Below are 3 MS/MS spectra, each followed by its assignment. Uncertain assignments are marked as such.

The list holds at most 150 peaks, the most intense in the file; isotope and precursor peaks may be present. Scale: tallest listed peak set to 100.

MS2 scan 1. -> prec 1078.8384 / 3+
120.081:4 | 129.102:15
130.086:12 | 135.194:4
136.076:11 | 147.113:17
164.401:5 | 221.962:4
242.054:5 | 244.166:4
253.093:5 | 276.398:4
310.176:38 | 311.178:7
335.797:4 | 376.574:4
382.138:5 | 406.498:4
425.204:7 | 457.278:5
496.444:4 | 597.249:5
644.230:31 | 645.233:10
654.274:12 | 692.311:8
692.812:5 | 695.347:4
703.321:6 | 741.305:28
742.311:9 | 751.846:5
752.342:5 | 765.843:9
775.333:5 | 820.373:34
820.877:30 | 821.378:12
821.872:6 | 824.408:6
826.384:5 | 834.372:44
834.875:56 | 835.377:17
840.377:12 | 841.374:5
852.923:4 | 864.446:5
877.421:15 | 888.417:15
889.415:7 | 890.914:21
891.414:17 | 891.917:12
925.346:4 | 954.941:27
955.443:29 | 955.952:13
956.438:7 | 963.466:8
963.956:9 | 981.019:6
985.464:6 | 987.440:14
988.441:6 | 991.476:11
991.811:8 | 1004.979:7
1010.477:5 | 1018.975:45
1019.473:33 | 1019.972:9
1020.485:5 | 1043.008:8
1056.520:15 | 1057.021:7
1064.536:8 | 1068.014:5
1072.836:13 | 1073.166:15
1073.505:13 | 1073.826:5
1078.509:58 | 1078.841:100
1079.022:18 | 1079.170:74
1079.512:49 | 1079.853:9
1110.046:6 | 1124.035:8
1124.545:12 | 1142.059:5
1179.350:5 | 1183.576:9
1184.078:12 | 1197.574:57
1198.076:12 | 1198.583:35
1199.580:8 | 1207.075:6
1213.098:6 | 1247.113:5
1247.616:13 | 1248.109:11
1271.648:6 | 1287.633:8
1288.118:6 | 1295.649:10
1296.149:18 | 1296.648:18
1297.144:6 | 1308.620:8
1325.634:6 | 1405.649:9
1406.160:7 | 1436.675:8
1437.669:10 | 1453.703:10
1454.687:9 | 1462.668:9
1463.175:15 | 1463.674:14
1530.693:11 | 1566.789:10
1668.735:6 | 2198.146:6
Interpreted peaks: y(1) at 147.113, y(2) at 310.176, y(3) at 425.204, y(5) at 597.249, y(6) at 654.274, y(7) at 741.305, y(8) at 840.377, y(9) at 987.440, y(11) at 1197.574, y(12) at 1325.634, y(13) at 1453.703, y(14) at 1566.789, y(23)++ at 1295.649, b(5) at 644.230, b(12)++ at 692.311, b(13) at 1530.693, b(13)++ at 765.843, b(14)++ at 834.372, b(15)++ at 890.914, b(16)++ at 954.941, b(17)++ at 1018.975, b(19)++ at 1124.035, b(21)++ at 1247.113, b(26)++ at 1462.668, y(1)-H2O at 129.102, y(1)-NH3 at 130.086, y(12)-NH3 at 1308.620, y(13)-NH3 at 1436.675, precursor-NH3+++ at 1072.836, precursor+++ at 1078.509, internal HD at 253.093, internal DEH at 382.138, internal PLFV at 457.278, imm F at 120.081, imm Y at 136.076, y(2) iso1 at 311.178, b(5) iso1 at 645.233, b(12)++ iso1 at 692.812, y(7) iso1 at 742.311, b(14)++ iso1 at 834.875, b(14)++ iso2 at 835.377, y(8) iso1 at 841.374, b(15)++ iso1 at 891.414, b(15)++ iso2 at 891.917, b(16)++ iso1 at 955.443, b(16)++ iso2 at 955.952, y(9) iso1 at 988.441, b(17)++ iso1 at 1019.473, b(17)++ iso2 at 1019.972, precursor-NH3+++ iso1 at 1073.166, precursor-NH3+++ iso2 at 1073.505, precursor+++ iso1 at 1078.841, precursor+++ iso2 at 1079.170, precursor+++ iso3 at 1079.512, b(19)++ iso1 at 1124.545, y(11) iso1 at 1198.583, y(11) iso2 at 1199.580, b(21)++ iso1 at 1247.616, b(21)++ iso2 at 1248.109, y(23)++ iso1 at 1296.149, y(23)++ iso2 at 1296.648, y(23)++ iso3 at 1297.144, y(13)-NH3 iso1 at 1437.669, b(26)++ iso1 at 1463.175, b(26)++ iso2 at 1463.674
Sequence: FDEHDGPVRGIC[Carbamidomethyl]FHIQQPLFVSGGDDYK picked at isotope +1
ID confidence: 99%

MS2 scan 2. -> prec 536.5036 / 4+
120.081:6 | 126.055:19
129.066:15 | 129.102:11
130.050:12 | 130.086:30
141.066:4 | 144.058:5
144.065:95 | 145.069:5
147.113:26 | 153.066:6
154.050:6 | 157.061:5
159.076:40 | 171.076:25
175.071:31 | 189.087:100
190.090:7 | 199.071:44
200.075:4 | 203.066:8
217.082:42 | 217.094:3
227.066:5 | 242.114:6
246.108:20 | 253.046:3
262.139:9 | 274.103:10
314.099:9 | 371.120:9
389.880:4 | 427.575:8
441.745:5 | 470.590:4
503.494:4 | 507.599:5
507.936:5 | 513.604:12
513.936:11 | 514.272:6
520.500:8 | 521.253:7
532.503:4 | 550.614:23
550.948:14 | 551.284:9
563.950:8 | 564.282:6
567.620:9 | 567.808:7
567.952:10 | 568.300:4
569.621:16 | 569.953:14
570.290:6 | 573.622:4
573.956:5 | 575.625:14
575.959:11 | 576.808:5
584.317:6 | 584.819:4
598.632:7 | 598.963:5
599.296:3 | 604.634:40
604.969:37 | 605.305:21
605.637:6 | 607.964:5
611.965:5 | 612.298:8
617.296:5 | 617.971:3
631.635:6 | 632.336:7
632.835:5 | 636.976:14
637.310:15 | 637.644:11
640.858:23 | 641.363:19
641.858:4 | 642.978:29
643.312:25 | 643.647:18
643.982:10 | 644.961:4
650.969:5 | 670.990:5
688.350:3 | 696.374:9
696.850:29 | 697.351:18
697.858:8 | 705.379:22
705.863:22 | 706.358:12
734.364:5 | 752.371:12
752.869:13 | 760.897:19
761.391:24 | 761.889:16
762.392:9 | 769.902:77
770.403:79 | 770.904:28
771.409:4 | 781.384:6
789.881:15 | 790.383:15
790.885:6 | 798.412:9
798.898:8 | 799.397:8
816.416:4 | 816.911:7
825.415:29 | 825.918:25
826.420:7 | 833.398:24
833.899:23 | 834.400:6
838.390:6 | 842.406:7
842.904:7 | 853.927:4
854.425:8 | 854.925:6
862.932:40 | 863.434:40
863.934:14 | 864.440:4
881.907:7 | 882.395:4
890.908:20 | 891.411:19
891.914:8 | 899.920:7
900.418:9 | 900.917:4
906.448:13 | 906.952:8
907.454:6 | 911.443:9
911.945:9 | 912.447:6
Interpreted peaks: y(1) at 147.113, y(2) at 262.139, y(7)++ at 441.745, y(9)++ at 584.317, y(9)+++ at 389.880, y(10)++ at 640.858, y(10)+++ at 427.575, y(11)++ at 705.379, y(11)+++ at 470.590, y(12)++ at 769.902, y(12)+++ at 513.604, y(13)++ at 862.932, y(13)+++ at 575.625, y(14)++ at 906.448, y(14)+++ at 604.634, y(15)+++ at 642.978, b(2) at 217.082, y(1)-H2O at 129.102, y(1)-NH3 at 130.086, y(11)-H2O++ at 696.374, y(12)-H2O++ at 760.897, y(12)-NH3++ at 761.391, y(13)-H2O++ at 853.927, y(13)-NH3++ at 854.425, b(2)-H2O at 199.071, b(3)-H2O at 314.099, a(2) at 189.087, internal DS-CO at 175.071, internal DS at 203.066, internal SE[Carbamidomethyl]-CO at 246.108, internal SE[Carbamidomethyl] at 274.103, imm F at 120.081, a(2) iso1 at 190.090, b(2)-H2O iso1 at 200.075, y(12)+++ iso1 at 513.936, y(12)+++ iso2 at 514.272, y(13)+++ iso1 at 575.959, y(9)++ iso1 at 584.819, y(14)+++ iso1 at 604.969, y(14)+++ iso2 at 605.305, y(14)+++ iso3 at 605.637, y(10)++ iso1 at 641.363, y(15)+++ iso1 at 643.312, y(15)+++ iso2 at 643.647, y(15)+++ iso3 at 643.982, y(12)-NH3++ iso1 at 761.889, y(12)-NH3++ iso2 at 762.392, y(12)++ iso1 at 770.403, y(12)++ iso2 at 770.904, y(12)++ iso3 at 771.409, y(13)-NH3++ iso1 at 854.925, y(13)++ iso1 at 863.434, y(13)++ iso2 at 863.934, y(13)++ iso3 at 864.440, y(14)++ iso1 at 906.952, y(14)++ iso2 at 907.454
Sequence: DTDSE[Carbamidomethyl]EEIREAFRVFDK
ID confidence: 50%
Alternatives: DTDSEE[Carbamidomethyl]EIREAFRVFDK (confidence 20%)
Too few site-determining ions to place the modification firmly.

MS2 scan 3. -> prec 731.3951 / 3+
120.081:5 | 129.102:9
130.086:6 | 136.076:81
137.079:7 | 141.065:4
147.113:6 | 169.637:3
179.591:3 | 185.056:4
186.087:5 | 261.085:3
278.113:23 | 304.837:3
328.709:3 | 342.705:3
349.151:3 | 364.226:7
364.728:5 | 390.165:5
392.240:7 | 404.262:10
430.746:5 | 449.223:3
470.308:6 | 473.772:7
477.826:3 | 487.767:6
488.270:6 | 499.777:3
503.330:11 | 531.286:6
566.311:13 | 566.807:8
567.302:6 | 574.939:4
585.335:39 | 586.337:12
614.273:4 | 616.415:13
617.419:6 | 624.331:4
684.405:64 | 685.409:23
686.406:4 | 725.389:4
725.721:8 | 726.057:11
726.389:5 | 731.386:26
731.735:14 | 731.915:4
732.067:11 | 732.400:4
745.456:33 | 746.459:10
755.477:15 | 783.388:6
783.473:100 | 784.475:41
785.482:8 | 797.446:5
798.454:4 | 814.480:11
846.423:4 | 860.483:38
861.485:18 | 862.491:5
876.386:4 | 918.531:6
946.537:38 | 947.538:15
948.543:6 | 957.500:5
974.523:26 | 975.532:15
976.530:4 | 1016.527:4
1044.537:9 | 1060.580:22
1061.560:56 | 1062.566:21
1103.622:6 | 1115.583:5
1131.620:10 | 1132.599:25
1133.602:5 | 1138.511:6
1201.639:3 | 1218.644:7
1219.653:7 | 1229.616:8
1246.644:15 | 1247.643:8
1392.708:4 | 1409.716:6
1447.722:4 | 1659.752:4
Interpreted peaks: y(1) at 147.113, y(3) at 404.262, y(4) at 503.330, y(5) at 616.415, y(6) at 745.456, y(7) at 860.483, y(7)++ at 430.746, y(8) at 974.523, y(8)++ at 487.767, y(9) at 1061.560, y(9)++ at 531.286, y(10) at 1132.599, y(11) at 1246.644, b(4) at 470.308, b(5) at 585.335, b(6) at 684.405, b(6)++ at 342.705, b(7) at 783.473, b(7)++ at 392.240, b(8) at 946.537, b(8)++ at 473.772, b(9) at 1060.580, b(10) at 1131.620, b(10)++ at 566.311, b(11) at 1218.644, b(13) at 1447.722, y(1)-H2O at 129.102, y(1)-NH3 at 130.086, y(6)-H2O++ at 364.226, y(8)-NH3 at 957.500, y(9)-NH3 at 1044.537, y(11)-NH3 at 1229.616, a(7) at 755.477, a(10) at 1103.622, precursor-H2O+++ at 725.389, precursor-NH3+++ at 725.721, internal NA at 186.087, internal YN at 278.113, internal YNA at 349.151, imm Y at 136.076, imm Y iso1 at 137.079, y(6)-H2O++ iso1 at 364.728, y(8)++ iso1 at 488.270, b(5) iso1 at 586.337, y(5) iso1 at 617.419, b(6) iso1 at 685.409, precursor-NH3+++ iso1 at 726.057, precursor-NH3+++ iso2 at 726.389, y(6) iso1 at 746.459, b(7) iso1 at 784.475, b(7) iso2 at 785.482, y(7) iso1 at 861.485, y(7) iso2 at 862.491, b(8) iso1 at 947.538, b(8) iso2 at 948.543, y(8) iso1 at 975.532, y(8) iso2 at 976.530, y(9) iso1 at 1062.566, y(10) iso1 at 1133.602, b(11) iso1 at 1219.653, y(11) iso1 at 1247.643
Sequence: SRIIDVVYNASNN[Deamidated]ELVRTK
ID confidence: 98%

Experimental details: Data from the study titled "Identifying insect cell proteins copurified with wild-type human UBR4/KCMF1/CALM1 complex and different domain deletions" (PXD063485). The sample was obtained from Trichoplusia ni. Human UBR4/KCMF1/CALM1 E4 ubiquitin ligase complexes (wild type and deletions of the KCMF1 ZZ-DZB domain, the UBR4 BS2 domain or the UBR4 UBL domain) were purified from insect cells. LC-MS identified insect proteins that copurify with the complexes, looking for proteins lost on domain deletion. Digests with three proteases were used to map the native N-termini of the copurified proteins. Each run is a combined search result covering several complex variants. Recorded for this sample: strain: High Five cells; material: purified recombinant human UBR4/KCMF1/CALM1 complex with copurified insect proteins; extract: HisTrap affinity and size-exclusion purification. Enzyme used for proteolysis: trypsin. The instrument in this experiment was Orbitrap Exploris 480; ions were fragmented by HCD.